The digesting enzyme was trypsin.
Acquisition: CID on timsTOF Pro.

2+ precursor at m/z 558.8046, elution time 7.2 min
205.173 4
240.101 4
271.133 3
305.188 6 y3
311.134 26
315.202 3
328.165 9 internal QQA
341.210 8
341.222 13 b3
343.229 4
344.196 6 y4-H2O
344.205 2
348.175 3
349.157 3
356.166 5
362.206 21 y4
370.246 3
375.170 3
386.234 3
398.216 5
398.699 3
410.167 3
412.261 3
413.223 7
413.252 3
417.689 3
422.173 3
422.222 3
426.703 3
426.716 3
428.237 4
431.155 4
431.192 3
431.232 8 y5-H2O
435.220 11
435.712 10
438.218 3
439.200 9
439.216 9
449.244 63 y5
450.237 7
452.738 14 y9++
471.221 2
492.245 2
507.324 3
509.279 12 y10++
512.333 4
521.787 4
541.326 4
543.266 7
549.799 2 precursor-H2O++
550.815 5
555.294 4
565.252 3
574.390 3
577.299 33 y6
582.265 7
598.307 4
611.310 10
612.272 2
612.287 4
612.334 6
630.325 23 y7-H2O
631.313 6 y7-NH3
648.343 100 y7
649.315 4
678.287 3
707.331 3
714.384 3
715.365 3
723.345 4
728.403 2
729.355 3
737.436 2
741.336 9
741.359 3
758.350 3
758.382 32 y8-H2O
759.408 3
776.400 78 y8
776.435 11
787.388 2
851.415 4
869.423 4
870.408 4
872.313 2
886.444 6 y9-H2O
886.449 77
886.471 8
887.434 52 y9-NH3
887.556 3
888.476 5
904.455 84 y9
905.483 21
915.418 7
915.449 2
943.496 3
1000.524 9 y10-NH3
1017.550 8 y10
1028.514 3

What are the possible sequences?
VIQQAQSGTGK
Conf.: confident
Not ruled out: nothing close

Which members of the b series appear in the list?
b3.

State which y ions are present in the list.
y3, y4, y5, y6, y7, y8, y9 and y10.

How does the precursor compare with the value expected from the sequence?
Theoretical m/z 558.8040; mass error +1.0 ppm.